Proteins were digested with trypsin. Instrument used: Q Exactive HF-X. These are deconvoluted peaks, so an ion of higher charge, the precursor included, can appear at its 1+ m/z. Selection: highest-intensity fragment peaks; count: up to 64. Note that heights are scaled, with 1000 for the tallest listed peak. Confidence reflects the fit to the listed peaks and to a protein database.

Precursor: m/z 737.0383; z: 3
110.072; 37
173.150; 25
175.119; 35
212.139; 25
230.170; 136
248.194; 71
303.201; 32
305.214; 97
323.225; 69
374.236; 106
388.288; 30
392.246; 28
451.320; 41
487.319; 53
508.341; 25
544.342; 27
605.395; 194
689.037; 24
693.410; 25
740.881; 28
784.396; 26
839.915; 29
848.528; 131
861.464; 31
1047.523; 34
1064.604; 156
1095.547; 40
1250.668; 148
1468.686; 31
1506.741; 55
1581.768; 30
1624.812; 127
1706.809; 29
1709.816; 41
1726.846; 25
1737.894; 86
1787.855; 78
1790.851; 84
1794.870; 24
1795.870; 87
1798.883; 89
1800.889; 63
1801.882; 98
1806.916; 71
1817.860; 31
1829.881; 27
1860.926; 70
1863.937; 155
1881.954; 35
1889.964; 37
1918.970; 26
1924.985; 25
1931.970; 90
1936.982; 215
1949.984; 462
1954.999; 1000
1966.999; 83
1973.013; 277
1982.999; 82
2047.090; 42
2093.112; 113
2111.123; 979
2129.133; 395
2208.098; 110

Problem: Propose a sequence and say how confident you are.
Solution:
  [+304.2071]-S[+79.9663]LGSTEGESESRPGK[+304.2071] (90%)
  [+304.2071]-SLGS[+79.9663]TEGESESRPGK[+304.2071] (5%)

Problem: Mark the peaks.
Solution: 303.201 y3++; 305.214 whole tag; 451.320 y1; 487.319 b2-H3PO4; 508.341 y2; 544.342 b3-H3PO4; 605.395 y3; 740.881 y11++; 784.396 y12++; 848.528 y5; 861.464 b6-H3PO4; 1047.523 b8-H3PO4; 1064.604 y7; 1250.668 y9; 1506.741 b12-H3PO4; 1624.812 y13; 1737.894 y14

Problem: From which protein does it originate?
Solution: Regulator of G-protein signaling 14 (RGS14, O43566), residues 288 to 302.

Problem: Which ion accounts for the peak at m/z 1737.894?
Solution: The peak at m/z 1737.894 belongs to y14, i.e. the last 14 residues (LGSTEGESESRPGK), charge 1+.

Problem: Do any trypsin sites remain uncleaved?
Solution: Missed cleavages: none.

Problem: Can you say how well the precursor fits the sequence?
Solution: Since the calculated m/z is 737.0380, the error works out to +0.5 ppm.